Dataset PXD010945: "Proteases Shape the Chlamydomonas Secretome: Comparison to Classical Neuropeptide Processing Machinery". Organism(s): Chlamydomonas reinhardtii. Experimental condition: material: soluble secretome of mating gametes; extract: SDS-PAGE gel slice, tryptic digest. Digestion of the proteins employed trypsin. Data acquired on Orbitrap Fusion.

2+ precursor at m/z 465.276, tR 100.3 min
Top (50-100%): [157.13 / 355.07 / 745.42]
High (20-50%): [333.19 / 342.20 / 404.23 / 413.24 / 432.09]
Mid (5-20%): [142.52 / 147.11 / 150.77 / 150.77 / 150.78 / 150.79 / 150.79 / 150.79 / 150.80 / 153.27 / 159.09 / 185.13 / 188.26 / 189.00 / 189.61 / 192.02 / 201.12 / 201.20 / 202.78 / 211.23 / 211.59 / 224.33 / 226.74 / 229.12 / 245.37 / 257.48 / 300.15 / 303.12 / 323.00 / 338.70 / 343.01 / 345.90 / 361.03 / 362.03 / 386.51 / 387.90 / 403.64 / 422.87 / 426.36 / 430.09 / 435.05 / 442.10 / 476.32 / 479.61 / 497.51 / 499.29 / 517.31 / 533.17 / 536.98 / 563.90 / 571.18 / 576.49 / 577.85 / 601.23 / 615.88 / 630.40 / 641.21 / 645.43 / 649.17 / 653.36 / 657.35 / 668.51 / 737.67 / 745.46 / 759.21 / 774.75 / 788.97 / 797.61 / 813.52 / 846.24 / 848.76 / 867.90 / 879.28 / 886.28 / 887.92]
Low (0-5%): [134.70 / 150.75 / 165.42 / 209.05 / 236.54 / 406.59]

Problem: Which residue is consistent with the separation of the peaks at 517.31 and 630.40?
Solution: The two peaks differ by 113.09; this matches leucine or isoleucine (L/I), residue mass 113.08.

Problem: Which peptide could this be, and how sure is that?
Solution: AIDILAWK
Probability: 99%

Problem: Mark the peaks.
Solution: y1 147.11, a2 157.13, immonium W 159.09, b2 185.13, b3 300.15, y2 333.19, int. IDI 342.20, y3 404.23, b4 413.24, y4 517.31, y5 630.40, y6 745.42

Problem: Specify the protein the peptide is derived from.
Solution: histidinol-phosphatase (CHLRE_17g723550v5, A8J6J4), residues 302 to 309.

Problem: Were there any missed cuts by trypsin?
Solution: Missed sites: 0.

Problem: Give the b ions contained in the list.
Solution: b2, b3 and b4.